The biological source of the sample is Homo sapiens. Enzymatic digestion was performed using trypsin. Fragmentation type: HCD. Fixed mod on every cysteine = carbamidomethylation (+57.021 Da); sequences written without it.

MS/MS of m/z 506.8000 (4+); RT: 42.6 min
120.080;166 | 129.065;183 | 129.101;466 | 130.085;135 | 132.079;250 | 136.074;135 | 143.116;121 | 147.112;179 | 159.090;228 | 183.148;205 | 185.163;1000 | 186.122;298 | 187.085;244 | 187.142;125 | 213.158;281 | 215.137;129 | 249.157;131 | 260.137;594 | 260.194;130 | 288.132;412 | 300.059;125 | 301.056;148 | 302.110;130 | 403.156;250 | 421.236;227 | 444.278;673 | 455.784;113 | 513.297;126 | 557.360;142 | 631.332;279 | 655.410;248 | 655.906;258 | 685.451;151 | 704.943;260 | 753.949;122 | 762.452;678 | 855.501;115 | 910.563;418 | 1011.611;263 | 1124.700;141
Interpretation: VLTWDVGKITPQKLPSLK with an M+1 precursor (0.90)
Modified residues: none; Formula: C95H159N23O25; Monoisotopic mass: 2022.1877 Da; Bonds covered: 13 of 17; From protein: AP-3 complex subunit mu-1 (AP3M1, Q9Y2T2); Residues: 338-355; Protein's organism: Homo sapiens; Measured neutral mass: 2023.171 Da (M+1 peak); Residues whose order the peaks leave open: V1-L2, G7-K8, P11-Q12, P15-S16
Labelled peaks:
  147.112 y1
  260.194 y2
  444.278 y4
  557.360 y5
  685.451 y6
  910.563 y8
  455.784 y8++
  1011.611 y9
  1124.700 y10
  655.410 y12++
  704.943 y13++
  762.452 y14++
  855.501 y15++
  213.158 b2
  129.101 y1-H2O
  130.085 y1-NH3
  753.949 y14-NH3++
  185.163 a2
  186.122 int(GK)
  187.142 int(LT-CO)
  215.137 int(LT)
  260.137 int(TW-CO)
  288.132 int(TW)
  302.110 int(WD)
  403.156 int(TWD)
  159.090 immonium W
  655.906 y12++ M+1